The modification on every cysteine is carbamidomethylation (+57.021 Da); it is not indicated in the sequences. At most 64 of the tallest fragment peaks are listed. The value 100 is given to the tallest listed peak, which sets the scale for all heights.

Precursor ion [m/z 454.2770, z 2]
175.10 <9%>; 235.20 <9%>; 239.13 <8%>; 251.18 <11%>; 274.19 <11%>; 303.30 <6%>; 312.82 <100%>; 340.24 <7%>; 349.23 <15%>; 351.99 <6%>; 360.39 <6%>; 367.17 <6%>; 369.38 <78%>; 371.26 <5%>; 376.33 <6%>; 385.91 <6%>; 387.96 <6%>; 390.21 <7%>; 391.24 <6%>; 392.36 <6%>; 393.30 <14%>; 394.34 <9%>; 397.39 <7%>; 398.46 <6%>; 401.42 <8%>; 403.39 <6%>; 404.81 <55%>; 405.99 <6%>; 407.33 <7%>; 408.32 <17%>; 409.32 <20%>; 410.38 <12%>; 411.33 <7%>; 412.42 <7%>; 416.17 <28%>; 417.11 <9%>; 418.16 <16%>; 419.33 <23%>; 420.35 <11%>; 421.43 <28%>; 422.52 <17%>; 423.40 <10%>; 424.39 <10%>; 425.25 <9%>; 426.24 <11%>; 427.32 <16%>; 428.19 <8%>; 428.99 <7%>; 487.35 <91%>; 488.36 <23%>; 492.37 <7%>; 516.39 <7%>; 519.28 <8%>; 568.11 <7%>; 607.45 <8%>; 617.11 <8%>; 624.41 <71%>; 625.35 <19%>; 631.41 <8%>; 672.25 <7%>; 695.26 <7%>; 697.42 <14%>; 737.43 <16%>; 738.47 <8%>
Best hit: VAIHAQLR (confidence 99%)
Mods: none | Calculated mass: 906.5399 Da | Mass error: -0.5 ppm | Matched intensity: 56% | Cleavages seen: 6 of 7 | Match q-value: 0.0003 | Species: Trypanosoma cruzi | Residues whose order the peaks leave open: Q6-L7
Ion assignments: 175.10 y1, 312.82 y5 2+, 369.38 y6 2+, 393.30 a4, 404.81 y7 2+, 416.17 y3, 417.11 y3 isotope, 421.43 b4, 487.35 y4, 488.36 y4 isotope, 492.37 b5, 607.45 y5-NH3, 624.41 y5, 625.35 y5 isotope, 737.43 y6, 738.47 y6 isotope

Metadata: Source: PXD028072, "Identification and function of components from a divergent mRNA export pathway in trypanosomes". The sample was prepared from Trypanosoma cruzi Dm28c. Affinity-purified proteins were run into 4–12% NuPAGE gel, silver-stained, excised and digested in-gel with trypsin; peptides were analysed by nano LC-MS/MS on C18 with an Orbitrap (data-dependent CID). Conditions of this sample: strain: Dm28c; genotype: wild type. The peptides come from proteins digested with trypsin. The data come from LTQ Orbitrap XL ETD. MS2 resolution: low (0.5 m/z tolerance).